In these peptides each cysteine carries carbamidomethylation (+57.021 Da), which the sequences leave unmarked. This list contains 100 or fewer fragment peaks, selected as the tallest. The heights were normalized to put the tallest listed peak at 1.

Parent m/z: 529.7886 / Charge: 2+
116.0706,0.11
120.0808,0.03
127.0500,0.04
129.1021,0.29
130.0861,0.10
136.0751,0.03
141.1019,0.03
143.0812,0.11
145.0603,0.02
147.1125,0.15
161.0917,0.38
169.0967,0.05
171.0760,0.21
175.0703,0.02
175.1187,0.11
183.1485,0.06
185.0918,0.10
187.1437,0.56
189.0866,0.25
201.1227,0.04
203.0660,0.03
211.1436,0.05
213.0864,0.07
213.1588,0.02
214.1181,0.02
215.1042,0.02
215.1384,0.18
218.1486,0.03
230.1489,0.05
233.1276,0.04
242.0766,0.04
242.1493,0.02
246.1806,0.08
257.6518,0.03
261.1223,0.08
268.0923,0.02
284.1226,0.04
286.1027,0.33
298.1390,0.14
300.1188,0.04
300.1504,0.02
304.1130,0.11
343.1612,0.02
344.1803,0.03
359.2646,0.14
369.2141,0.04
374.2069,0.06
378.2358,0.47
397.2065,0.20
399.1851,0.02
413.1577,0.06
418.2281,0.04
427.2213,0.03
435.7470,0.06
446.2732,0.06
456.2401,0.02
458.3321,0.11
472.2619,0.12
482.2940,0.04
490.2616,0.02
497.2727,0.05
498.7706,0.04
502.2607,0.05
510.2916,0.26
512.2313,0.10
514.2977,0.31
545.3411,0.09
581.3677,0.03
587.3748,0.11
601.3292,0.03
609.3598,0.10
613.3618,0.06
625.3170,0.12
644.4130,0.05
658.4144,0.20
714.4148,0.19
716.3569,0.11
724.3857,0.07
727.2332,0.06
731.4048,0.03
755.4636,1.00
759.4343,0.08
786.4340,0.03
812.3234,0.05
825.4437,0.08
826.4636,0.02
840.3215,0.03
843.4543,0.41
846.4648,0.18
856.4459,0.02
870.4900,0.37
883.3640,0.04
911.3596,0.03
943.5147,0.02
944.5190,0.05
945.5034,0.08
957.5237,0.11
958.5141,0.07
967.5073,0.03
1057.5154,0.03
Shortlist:
1. TSDPAEVLVK - confident
Calculated monoisotopic mass: 1057.5655 Da
Precursor mass error: -2.7 ppm
Backbone bonds with an ion: 9 of 9
Protein: Protein LYRIC (MTDH, Q86UE4)
Location: 495-504
Organism: Homo sapiens
Measured neutral mass: 1057.563 Da
Order not shown by the fragments: none
Annotation: 755.4636 [y7], 378.2358 [y7^2+], 161.0917 [a2], 870.4900 [y8], 286.1027 [b3-H2O], 129.1021 [y1-H2O], 510.2916 [int(PAEVL)], 189.0866 [b2], 171.0760 [b2-H2O], 658.4144 [y6], 397.2065 [int(PAEV)], 147.1125 [y1], 298.1390 [int(PAE)], 359.2646 [y3], 957.5237 [y9], 587.3748 [y5], 458.3321 [y4], 304.1130 [b3], 609.3598 [int(PAEVLV)], 130.0861 [y1-NH3], 246.1806 [y2], 435.7470 [y8^2+], 284.1226 [int(DPA)], 300.1188 [int(SDP)]

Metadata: organism=Homo sapiens. Fragmentation mode: HCD.